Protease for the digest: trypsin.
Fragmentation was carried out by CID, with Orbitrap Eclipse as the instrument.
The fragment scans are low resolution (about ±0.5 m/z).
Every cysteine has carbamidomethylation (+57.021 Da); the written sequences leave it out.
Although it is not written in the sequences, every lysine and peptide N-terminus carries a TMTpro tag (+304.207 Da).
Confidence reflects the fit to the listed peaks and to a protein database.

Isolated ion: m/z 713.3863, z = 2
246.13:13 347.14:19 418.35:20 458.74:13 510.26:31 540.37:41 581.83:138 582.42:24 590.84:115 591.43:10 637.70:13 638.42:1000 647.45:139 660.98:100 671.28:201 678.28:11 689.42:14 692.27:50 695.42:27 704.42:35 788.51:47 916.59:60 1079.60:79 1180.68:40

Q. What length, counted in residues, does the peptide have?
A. 10 residues in total.

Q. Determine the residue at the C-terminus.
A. Asparagine (N).

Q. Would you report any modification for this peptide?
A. None to report.

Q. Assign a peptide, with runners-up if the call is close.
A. AGQQVQYTLN (confidence 99%)

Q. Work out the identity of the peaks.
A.
246.13,y2
347.14,y3
510.26,y4
638.42,y5
671.28,b4-H2O
689.42,b4
704.42,precursor-H2O 2+
788.51,b5
916.59,b6
1079.60,b7
1180.68,b8

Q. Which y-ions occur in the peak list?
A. y2, y3, y4 and y5.

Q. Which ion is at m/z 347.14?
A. Ion y3 is the peak at m/z 347.14: the last 3 residues (TLN), charge 1+.

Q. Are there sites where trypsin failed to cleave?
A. It has none.